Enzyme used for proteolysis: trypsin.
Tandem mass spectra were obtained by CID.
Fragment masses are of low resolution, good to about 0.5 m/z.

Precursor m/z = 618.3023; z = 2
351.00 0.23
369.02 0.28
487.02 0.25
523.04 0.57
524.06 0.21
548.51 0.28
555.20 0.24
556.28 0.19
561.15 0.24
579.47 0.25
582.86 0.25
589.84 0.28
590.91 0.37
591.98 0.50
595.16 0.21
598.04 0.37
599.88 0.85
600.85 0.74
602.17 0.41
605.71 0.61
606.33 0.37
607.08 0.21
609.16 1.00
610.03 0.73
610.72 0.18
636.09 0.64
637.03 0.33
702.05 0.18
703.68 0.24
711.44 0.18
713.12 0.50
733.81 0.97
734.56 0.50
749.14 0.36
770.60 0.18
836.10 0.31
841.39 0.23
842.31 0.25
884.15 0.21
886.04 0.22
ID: (-17.03)-QFVEIIC(+57.02)SEK
Est. probability: 0.85
Could also be: none in contention
Mods: cyclisation to pyroglutamate on the N-terminus and carbamidomethylation on C7
Formula: C55H86N12O18S
Calculated monoisotopic mass: 1234.5904 Da
Share of listed intensity explained: 26%
Backbone bonds with an ion: 3 of 9
Labelled peaks: b_4 = 487.02; y_4 = 523.04; y_4 13C = 524.06; prec-18^2 = 609.16; y_5 = 636.09; y_5 13C = 637.03; b_6 = 713.12; y_6 = 749.14